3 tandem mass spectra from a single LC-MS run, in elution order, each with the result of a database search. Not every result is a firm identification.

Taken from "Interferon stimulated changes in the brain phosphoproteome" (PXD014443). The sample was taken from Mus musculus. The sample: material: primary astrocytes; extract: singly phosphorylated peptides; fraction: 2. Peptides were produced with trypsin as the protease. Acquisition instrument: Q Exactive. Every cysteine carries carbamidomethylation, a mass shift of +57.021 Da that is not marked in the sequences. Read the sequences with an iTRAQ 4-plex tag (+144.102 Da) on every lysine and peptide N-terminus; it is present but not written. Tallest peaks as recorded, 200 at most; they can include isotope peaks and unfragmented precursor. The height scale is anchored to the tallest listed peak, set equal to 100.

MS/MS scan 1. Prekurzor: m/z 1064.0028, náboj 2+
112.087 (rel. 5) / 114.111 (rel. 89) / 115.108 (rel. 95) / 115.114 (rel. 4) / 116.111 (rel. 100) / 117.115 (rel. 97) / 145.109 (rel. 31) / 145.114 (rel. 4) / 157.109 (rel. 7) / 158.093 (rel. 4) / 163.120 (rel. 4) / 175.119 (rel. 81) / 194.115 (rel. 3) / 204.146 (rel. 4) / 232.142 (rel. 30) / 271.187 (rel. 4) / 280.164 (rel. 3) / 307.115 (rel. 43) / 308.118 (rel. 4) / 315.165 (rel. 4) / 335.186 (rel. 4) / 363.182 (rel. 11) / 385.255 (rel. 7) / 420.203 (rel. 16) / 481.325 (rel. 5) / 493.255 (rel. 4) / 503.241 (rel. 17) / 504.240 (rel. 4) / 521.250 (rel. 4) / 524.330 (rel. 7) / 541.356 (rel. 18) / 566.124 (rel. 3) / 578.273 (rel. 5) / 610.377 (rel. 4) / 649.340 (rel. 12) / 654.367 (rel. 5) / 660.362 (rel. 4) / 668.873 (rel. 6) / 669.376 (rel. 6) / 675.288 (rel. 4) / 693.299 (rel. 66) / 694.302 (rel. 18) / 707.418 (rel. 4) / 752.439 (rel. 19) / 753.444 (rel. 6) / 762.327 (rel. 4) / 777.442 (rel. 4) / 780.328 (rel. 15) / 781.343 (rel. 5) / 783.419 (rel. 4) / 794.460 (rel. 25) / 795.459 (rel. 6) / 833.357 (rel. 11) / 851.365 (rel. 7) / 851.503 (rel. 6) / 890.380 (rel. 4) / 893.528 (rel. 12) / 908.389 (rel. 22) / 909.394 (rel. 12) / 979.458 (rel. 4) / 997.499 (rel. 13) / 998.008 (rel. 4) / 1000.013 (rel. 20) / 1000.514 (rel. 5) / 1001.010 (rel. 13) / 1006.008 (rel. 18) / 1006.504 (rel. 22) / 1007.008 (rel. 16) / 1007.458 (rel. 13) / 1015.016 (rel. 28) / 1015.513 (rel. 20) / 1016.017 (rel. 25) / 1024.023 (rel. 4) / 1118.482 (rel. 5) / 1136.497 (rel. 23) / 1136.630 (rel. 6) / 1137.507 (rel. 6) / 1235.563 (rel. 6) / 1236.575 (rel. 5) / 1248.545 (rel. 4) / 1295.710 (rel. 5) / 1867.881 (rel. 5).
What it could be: {"SMGTGDSAGVEVPSS[Phospho]PLRR": "95%"}
Intensity explained: 78%
Protein: Zinc finger C3HC-type protein 1 (Zc3hc1, Q80YV2)
Observed mass: 2125.991 Da
Residues the ladder does not order: P13-S15, P16-R18
Marked peaks: immonium R-NH3 at 112.087; tag reporter at 114.111; tag reporter at 115.108; tag reporter at 115.114; tag reporter at 116.111; tag reporter at 117.115; intact tag at 145.109; y1-H2O at 157.109; y1-NH3 at 158.093; y1 at 175.119; a1 at 204.146; b1 at 232.142; internal-SAGV at 315.165; a2 at 335.186; b2 at 363.182; b3 at 420.203; a4 at 493.255; b4-H2O at 503.241; b4-H2O M+1 at 504.240; b4 at 521.250; y4-NH3 at 524.330; y4 at 541.356; b5 at 578.273; y5-H3PO4 at 610.377; y13-H3PO4++ at 668.873; y13-H3PO4++ M+1 at 669.376; b6-H2O at 675.288; b6 at 693.299; b6 M+1 at 694.302; b7-H2O at 762.327; b7 at 780.328; y7-H3PO4 at 794.460; y7-H3PO4 M+1 at 795.459; b8-H2O at 833.357; b8 at 851.365; b9-H2O at 890.380; y8-H3PO4 at 893.528; b9 at 908.389; b9 M+1 at 909.394; a10 at 979.458; b10 at 1007.458; parent-H3PO4++ at 1015.016; parent-H3PO4++ M+1 at 1015.513; parent-H3PO4++ M+2 at 1016.017; b11-H2O at 1118.482; b11 at 1136.497; b11 M+1 at 1137.507; b12 at 1235.563; b12 M+1 at 1236.575

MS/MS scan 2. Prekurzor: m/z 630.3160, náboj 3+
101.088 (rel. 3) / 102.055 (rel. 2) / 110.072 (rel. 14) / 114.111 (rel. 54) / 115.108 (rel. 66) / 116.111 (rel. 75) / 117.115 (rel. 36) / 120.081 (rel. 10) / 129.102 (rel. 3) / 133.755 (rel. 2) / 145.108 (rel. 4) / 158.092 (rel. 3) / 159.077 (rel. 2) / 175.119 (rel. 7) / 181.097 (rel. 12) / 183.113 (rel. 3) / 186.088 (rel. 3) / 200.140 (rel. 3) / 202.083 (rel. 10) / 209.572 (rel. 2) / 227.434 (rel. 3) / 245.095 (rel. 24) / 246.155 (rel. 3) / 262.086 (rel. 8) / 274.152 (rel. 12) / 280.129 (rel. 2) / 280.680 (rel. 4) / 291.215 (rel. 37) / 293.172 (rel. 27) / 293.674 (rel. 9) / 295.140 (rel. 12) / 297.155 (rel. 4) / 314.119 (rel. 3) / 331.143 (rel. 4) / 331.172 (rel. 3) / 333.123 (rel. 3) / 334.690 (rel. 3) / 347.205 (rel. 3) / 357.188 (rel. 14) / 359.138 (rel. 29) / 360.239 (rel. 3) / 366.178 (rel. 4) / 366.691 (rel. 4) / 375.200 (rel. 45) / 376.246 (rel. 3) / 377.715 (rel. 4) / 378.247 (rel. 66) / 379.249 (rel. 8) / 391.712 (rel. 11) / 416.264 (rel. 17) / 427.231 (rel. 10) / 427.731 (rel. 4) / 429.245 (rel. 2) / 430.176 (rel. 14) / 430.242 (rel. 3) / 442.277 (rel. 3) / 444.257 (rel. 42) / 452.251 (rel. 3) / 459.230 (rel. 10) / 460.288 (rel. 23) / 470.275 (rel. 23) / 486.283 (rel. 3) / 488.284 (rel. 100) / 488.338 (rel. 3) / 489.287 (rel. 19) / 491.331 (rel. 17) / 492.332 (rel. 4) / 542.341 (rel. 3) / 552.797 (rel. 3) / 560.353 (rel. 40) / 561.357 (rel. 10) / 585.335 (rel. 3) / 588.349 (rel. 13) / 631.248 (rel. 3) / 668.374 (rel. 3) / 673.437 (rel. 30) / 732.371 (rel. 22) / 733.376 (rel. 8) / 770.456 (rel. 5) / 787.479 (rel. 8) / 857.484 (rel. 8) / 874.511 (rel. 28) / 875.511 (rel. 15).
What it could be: {"ETIPM[Oxidation]NASNLS[Phospho]LSK": "99%"}
Intensity explained: 76%
Protein: Tumor necrosis factor receptor superfamily member 6 (Fas, P25446)
Observed mass: 1887.926 Da
Residues the ladder does not order: N6-S11
Marked peaks: immonium E at 102.055; tag reporter at 114.111; tag reporter at 115.108; tag reporter at 116.111; tag reporter at 117.115; intact tag at 145.108; internal-NA-CO at 158.092; internal-AS at 159.077; internal-NA at 186.088; internal-SN at 202.083; internal-PM[Oxidation] at 245.095; a1 at 246.155; internal-M[Oxidation]N at 262.086; b1 at 274.152; y4-H3PO4++ at 280.680; y1 at 291.215; internal-M[Oxidation]NA at 333.123; a2 at 347.205; b2-H2O at 357.188; internal-PM[Oxidation]N at 359.138; y2-H2O at 360.239; b2 at 375.200; y2 at 378.247; y2 M+1 at 379.249; internal-PM[Oxidation]NA at 430.176; internal-TIPM[Oxidation] at 459.230; a3 at 460.288; b3-H2O at 470.275; b3 at 488.284; b3 M+1 at 489.287; y3 at 491.331; y3 M+1 at 492.332; y4-H3PO4 at 560.353; y4-H3PO4 M+1 at 561.357; b4 at 585.335; internal-PM[Oxidation]NASN at 631.248; b5-CH4SO at 668.374; y5-H3PO4 at 673.437; b5 at 732.371; b5 M+1 at 733.376; y6-H3PO4 at 787.479; y7-H3PO4 at 874.511; y7-H3PO4 M+1 at 875.511

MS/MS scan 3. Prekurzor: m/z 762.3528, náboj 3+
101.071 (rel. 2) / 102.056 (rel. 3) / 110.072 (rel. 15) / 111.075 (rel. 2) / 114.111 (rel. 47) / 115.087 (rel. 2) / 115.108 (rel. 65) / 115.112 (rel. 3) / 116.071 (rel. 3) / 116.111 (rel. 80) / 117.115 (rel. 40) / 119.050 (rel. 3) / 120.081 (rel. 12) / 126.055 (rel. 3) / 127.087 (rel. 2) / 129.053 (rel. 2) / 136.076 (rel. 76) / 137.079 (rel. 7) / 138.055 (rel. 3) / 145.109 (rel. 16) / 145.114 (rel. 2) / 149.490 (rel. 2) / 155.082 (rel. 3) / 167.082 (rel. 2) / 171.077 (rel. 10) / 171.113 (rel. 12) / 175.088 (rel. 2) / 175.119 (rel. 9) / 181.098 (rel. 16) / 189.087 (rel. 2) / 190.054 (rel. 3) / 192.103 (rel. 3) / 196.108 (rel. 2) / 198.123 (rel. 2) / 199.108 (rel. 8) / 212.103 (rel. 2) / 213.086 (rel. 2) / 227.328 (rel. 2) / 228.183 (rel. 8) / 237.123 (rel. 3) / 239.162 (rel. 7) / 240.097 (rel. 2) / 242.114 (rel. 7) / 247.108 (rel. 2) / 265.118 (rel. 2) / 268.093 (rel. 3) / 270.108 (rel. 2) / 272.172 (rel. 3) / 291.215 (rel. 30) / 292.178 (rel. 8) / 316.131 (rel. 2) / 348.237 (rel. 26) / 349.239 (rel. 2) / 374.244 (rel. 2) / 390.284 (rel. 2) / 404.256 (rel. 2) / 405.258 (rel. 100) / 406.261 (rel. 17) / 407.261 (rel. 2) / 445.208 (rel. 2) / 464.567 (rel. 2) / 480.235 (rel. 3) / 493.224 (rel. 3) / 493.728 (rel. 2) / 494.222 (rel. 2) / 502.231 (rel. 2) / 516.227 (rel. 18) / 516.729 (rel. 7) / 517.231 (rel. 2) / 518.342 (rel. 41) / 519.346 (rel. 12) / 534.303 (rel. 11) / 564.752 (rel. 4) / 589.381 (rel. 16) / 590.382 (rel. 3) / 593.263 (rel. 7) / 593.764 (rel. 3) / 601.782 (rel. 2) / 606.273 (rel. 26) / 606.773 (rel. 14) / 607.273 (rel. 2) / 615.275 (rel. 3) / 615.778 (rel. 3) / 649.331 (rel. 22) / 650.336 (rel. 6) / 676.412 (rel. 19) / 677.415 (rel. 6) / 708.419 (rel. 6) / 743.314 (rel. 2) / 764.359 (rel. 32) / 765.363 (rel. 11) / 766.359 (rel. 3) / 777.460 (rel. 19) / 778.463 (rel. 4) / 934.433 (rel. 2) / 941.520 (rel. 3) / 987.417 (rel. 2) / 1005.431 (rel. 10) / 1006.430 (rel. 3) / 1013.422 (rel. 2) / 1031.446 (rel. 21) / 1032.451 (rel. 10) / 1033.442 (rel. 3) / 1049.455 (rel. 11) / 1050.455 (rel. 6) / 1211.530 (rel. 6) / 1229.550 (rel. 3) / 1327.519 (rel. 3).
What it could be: {"FLEDDTS[Phospho]DPTYTSALGGK": "60%", "FLEDDT[Phospho]SDPTYTSALGGK": "30%"}
Protein: Ephrin type-B receptor 2 (Ephb2, P54763)
Observed mass: 2284.037 Da
Marked peaks (first sequence): immonium E at 102.056; tag reporter at 114.111; tag reporter at 115.108; tag reporter at 115.112; tag reporter at 116.111; tag reporter at 117.115; immonium F at 120.081; immonium Y at 136.076; immonium Y M+1 at 137.079; intact tag at 145.109; internal-TS-H2O at 171.077; internal-LG at 171.113; internal-PT-H2O at 181.098; internal-TS at 189.087; internal-PT at 199.108; internal-DP at 213.086; internal-TY-CO at 237.123; internal-TY-H2O at 247.108; internal-TY at 265.118; y1 at 291.215; b1 at 292.178; y2 at 348.237; y2 M+1 at 349.239; b2 at 405.258; b2 M+1 at 406.261; b2 M+2 at 407.261; y4 at 518.342; y4 M+1 at 519.346; b3 at 534.303; y5 at 589.381; y5 M+1 at 590.382; b4 at 649.331; b4 M+1 at 650.336; y6 at 676.412; y6 M+1 at 677.415; b5 at 764.359; b5 M+1 at 765.363; y7 at 777.460; y7 M+1 at 778.463; b7-H3PO4 at 934.433; b8-H3PO4 at 1049.455; b8-H3PO4 M+1 at 1050.455; b10-H2O at 1327.519